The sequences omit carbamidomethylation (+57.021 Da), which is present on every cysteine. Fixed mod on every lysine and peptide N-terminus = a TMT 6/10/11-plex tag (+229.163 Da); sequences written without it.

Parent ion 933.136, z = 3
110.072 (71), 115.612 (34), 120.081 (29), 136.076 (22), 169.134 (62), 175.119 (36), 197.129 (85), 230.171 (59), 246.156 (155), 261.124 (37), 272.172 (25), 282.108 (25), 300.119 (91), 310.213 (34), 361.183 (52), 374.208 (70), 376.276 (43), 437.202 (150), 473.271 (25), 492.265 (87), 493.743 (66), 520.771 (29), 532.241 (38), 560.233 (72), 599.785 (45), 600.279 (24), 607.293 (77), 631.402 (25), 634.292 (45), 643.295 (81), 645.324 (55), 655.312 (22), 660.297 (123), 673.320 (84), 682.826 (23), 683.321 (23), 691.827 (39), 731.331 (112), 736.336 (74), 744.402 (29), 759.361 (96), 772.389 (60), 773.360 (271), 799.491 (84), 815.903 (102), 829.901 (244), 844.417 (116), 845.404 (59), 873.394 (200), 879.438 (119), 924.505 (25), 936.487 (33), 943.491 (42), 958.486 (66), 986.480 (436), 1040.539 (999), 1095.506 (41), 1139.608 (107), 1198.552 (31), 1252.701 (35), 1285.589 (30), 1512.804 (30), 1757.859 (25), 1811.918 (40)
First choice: FN(deam)DEHIPDSPYLVPVIAPSDDAR (prob. 98%)
PTMs: deamidation on N2
Intensity explained: 86%
Bond coverage: 18 of 22
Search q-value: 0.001
Protein match: Filamin B (Flnb, A0A0G2JXT8)
Taxon: Rattus norvegicus
Measured neutral mass: 2796.386 Da
Residues the ladder does not order: F1-N2, P7-D8, P18-D20
Peak identities: 175.119 is y1, 246.156 is y2, 361.183 is y3, 660.297 is y6, 731.331 is y7, 844.417 is y8, 943.491 is y9, 1040.539 is y10, 520.771 is y10++, 1139.608 is y11, 1252.701 is y12, 1512.804 is y14, 1811.918 is y17, 492.265 is b2, 607.293 is b3, 736.336 is b4, 873.394 is b5, 437.202 is b5++, 986.480 is b6, 493.743 is b6++, 1198.552 is b8, 599.785 is b8++, 1285.589 is b9, 643.295 is b9++, 691.827 is b10++, 773.360 is b11++, 829.901 is b12++, 1757.859 is b13, 879.438 is b13++, 634.292 is b9-H2O++, 682.826 is b10-H2O++, 845.404 is a5, 958.486 is a6, 169.134 is internal VP-CO, 197.129 is internal VP, 261.124 is internal PY, 282.108 is internal PDS-H2O, 300.119 is internal PDS, 310.213 is internal LVP, 374.208 is internal PYL, 560.233 is internal PDSPY, 673.320 is internal PDSPYL, 110.072 is immonium H, 120.081 is immonium F, 136.076 is immonium Y, 230.171 is tag ion

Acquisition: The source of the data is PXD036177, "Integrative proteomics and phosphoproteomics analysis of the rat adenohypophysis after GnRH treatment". The sample is from Rattus norvegicus. Conditions of this sample: material: adenohypophysis; multiplexed conditions: negative control and GnRH (gonadorelin) treated. Digestion protease: trypsin. Acquisition details: instrument Q Exactive HF, fragmentation HCD.